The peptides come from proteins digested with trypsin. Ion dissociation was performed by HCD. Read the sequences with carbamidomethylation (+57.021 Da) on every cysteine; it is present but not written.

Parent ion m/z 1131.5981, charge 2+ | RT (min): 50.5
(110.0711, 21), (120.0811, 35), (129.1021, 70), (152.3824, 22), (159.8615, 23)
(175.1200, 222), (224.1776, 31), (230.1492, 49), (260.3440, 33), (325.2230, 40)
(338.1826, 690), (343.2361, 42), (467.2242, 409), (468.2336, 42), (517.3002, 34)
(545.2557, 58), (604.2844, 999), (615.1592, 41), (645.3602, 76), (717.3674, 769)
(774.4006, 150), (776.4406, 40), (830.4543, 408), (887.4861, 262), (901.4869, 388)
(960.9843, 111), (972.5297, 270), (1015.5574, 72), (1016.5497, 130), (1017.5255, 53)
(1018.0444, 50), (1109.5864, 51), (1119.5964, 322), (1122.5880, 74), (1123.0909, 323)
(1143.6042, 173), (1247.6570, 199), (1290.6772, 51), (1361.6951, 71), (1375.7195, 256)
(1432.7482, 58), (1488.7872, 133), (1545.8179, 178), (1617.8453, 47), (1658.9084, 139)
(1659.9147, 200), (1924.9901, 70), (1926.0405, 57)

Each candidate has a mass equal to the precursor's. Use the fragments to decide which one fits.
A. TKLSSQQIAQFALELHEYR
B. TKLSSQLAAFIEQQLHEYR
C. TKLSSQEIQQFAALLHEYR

Candidate C, TKLSSQEIQQFAALLHEYR. Match counts for b and y ions: 13 for A, 13 for B and 27 for C.

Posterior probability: 85%
Other possibilities: KTLSSQEIQQFAALLHEYR, 10%
Peak identities for the leading candidate:
m/z 110.07: Imm-H
m/z 120.08: Imm-F
m/z 175.12: y1
m/z 230.15: b2
m/z 325.22: b3-H2O
m/z 338.18: y2
m/z 343.24: b3
m/z 467.22: y3
m/z 517.30: b5
m/z 604.28: y4
m/z 645.36: b6
m/z 717.37: y5
m/z 774.40: b7
m/z 830.45: y6
m/z 887.49: b8
m/z 901.49: y7
m/z 972.53: y8
m/z 1015.56: b9
m/z 1119.60: y9
m/z 1122.59: precursor-H2O²⁺
m/z 1123.09: precursor-NH3²⁺
m/z 1143.60: b10
m/z 1247.66: y10
m/z 1290.68: b11
m/z 1361.70: b12
m/z 1375.72: y11
m/z 1432.75: b13
m/z 1488.79: y12
m/z 1545.82: b14
m/z 1617.85: y13
m/z 1658.91: b15
m/z 1659.91: b15 M+1
m/z 1924.99: b17